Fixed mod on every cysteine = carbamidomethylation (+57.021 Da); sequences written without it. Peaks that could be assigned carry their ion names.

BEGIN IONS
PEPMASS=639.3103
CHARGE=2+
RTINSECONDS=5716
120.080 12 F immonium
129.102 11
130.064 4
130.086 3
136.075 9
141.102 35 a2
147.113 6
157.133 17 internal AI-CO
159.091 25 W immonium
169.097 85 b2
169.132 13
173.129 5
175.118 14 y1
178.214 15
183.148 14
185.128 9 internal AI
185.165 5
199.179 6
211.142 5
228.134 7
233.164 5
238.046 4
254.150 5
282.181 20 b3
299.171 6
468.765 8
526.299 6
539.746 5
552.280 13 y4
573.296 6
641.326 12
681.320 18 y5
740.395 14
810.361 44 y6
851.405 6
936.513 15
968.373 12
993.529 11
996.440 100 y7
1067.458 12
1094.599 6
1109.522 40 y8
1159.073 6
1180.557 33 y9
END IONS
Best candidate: PAIWEEFTER [0.99]
Modifications: none
Matched intensity: 66%
Protein: Long-chain fatty acid transport protein 1 (SLC27A1, Q6PCB7)
Position in protein: 368-377
Order not fixed by the main ion series: F7-E9

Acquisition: This sample is of Homo sapiens origin. Recorded for this sample: material: retinal pigment epithelium, organelle-enriched fraction; clinical group: early AMD (Minnesota Grading System stage 2). Proteins were proteolysed with trypsin. The instrument used was Orbitrap Fusion Lumos.